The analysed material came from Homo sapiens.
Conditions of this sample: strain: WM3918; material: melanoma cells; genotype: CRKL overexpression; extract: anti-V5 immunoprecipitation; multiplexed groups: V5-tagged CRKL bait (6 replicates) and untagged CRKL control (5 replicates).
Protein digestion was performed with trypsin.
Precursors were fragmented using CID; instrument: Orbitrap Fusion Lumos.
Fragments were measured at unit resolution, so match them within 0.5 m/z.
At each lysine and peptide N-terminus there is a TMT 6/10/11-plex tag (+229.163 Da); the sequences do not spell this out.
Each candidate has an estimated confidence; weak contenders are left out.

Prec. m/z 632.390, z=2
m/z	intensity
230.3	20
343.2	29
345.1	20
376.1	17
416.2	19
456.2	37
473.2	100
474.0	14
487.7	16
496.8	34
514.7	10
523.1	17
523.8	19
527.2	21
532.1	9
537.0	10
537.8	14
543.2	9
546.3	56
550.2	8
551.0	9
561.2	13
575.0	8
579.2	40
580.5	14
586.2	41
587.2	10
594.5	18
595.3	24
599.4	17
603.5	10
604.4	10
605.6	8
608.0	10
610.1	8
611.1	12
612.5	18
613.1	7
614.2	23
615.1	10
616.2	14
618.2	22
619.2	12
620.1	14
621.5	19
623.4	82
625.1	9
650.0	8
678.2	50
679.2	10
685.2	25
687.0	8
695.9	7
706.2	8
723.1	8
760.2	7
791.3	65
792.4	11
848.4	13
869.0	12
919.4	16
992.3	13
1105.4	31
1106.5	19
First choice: DAYVLPK (near certain)
Modified residues: only the fixed ones
Elemental formula: C54[13C]8H100N10[15N]2O15
Intensity explained: 45%
Fragment matches:
376.1: y1
473.2: y2
586.2: y3
685.2: y4
343.2: y4++
848.4: y5
919.4: y6
345.1: b1
416.2: b2
579.2: b3
678.2: b4
791.3: b5
561.2: b3-H2O
623.4: p-H2O++
474.0: y2 iso1
587.2: y3 iso1
679.2: b4 iso1
792.4: b5 iso1